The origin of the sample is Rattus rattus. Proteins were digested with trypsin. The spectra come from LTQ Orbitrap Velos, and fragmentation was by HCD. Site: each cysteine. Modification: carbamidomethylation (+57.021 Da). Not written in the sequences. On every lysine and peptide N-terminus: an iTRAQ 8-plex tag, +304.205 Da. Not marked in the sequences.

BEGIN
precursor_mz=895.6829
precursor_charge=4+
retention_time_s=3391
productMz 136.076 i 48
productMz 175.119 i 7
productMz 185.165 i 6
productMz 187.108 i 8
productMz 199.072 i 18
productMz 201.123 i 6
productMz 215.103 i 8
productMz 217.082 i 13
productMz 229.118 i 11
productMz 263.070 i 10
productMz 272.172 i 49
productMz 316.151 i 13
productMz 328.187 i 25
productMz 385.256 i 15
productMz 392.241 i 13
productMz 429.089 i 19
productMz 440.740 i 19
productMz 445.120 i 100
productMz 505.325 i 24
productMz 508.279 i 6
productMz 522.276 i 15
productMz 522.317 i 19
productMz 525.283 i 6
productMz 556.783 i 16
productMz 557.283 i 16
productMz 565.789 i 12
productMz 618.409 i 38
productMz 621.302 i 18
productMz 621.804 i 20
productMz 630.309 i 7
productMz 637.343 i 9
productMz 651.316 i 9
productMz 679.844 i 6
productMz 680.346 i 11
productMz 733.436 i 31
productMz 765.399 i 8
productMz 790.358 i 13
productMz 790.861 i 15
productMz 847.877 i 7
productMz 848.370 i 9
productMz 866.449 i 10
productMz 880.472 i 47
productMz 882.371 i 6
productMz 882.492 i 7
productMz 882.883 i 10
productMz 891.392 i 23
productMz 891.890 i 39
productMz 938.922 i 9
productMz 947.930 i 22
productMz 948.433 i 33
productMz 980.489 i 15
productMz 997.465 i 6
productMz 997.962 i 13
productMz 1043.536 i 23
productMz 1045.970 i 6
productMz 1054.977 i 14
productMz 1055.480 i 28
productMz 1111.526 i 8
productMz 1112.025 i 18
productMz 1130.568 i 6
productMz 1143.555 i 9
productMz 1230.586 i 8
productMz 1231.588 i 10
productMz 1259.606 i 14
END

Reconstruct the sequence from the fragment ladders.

Precursor m/z 895.6829 at 4+ works out to 3578.702 Da neutral mass.

y fragments, read from the C-terminus, starting with one water and one proton (19.018):
y1 175.119: +156.101 = R
y2 272.172: +97.053 = P
y3 385.256: +113.084 = L/I
y4 522.317: +137.061 = H
y5 637.343: +115.026 = D
y6 765.399: +128.056 = Q
y7 866.449: +101.050 = T
y8 980.489: +114.040 = N
y9 1143.555: +163.066 = Y
y10 1230.586: +87.031 = S
Step from the final y ion to the whole peptide (MH+): 2349.12 = an unassigned stretch

The b ladder begins at 1.007 (a proton) and is read from the N-terminus:
b1 392.241: +391.234 = S with the terminal +304.21
b2 505.325: +113.084 = L/I
b3 618.409: +113.084 = L/I
b4 733.436: +115.027 = D
b5 880.472: +147.036 = M(+15.99)
b6 1043.536: +163.064 = Y
b7 1130.568: +87.032 = S
b8 1259.606: +129.038 = E

Joining the ladders at b 1259.606 and y 1230.586: 1090.53 = an unassigned stretch

Result: SLLDM[+15.9949]YSE{1090.53}SYNTQDHLPR, incomplete where a mass is shown. Mass does not tell L from I, so L stands for either.

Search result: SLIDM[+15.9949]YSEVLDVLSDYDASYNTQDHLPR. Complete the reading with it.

1090.53 = VLDVLSDYDA (calculated 1090.518)
Calculated mass 3578.703 Da; observed 3578.702 Da.

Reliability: almost certain
Annotation: {"136.08": "imm Y", "175.12": "y1", "187.11": "int(DV-28)", "199.07": "int(SE-18)", "201.12": "int(LS)", "215.10": "int(DV)", "217.08": "int(SE)", "229.12": "int(ID)", "263.07": "int(DM[+15.9949])", "272.17": "y2", "316.15": "int(SEV)", "328.19": "int(VLD)", "385.26": "y3", "392.24": "b1", "505.33": "b2", "522.32": "y4", "618.41": "b3", "637.34": "y5", "651.32": "y11^2", "733.44": "b4", "765.40": "y6", "790.36": "y13^2", "790.86": "y13^2 13C", "847.88": "y14^2", "848.37": "y14^2 13C", "866.45": "y7", "880.47": "b5", "882.37": "y15-18^2", "882.88": "y15-17^2", "891.39": "y15^2", "891.89": "y15^2 13C", "938.92": "y16-18^2", "947.93": "y16^2", "948.43": "y16^2 13C", "980.49": "y8", "997.47": "y17^2", "997.96": "y17^2 13C", "1043.54": "b6", "1045.97": "y18-18^2", "1054.98": "y18^2", "1055.48": "y18^2 13C", "1111.53": "y19^2", "1112.03": "y19^2 13C", "1130.57": "b7", "1143.56": "y9", "1230.59": "y10", "1231.59": "y10 13C", "1259.61": "b8"}